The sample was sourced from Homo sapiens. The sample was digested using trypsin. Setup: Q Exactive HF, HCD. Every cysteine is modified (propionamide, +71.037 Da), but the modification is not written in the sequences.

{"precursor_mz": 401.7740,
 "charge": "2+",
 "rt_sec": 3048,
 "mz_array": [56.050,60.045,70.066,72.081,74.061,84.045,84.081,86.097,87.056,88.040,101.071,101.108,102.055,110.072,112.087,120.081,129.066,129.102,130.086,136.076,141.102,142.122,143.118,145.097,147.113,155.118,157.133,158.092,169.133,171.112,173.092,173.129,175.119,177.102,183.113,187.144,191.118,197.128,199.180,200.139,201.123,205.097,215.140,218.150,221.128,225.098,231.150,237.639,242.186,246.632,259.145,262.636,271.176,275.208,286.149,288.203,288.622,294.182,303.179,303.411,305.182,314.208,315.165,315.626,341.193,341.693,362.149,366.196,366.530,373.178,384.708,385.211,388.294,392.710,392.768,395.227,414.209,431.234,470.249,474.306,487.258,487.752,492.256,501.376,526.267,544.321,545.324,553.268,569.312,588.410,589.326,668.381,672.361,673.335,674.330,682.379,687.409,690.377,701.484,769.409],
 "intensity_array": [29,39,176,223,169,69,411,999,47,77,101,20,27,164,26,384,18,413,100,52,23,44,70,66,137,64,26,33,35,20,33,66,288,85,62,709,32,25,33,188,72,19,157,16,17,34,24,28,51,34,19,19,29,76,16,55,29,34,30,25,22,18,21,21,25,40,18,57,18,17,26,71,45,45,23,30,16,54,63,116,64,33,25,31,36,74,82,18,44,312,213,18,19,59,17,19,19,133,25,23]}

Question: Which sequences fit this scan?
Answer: TLSLLKK, probability 99%

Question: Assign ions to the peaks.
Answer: L/I immonium = 86.097; a2+ = 187.144; y1-H2O+ = 129.102; K-NH3 immonium = 84.081; y5+ = 588.410; a1+ = 74.061; b2+ = 215.140; y1+ = 147.113; y1-NH3+ = 130.086; y2+ = 275.208; y3+ = 388.294; S immonium = 60.045; y4+ = 501.376; b2-H2O+ = 197.128; precursor-H2O++ = 392.768; K immonium = 101.108; internal-LSL = 314.208

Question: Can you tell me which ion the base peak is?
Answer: mz=86.097; ion=L/I immonium; description=the immonium ion of leucine or isoleucine

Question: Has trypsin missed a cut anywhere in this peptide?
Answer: The enzyme failed to cut after K6, giving a count of 1.

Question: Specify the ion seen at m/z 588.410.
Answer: m/z 588.410 represents y5+, namely the last 5 residues (SLLKK), charge 1+.

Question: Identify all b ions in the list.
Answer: b2.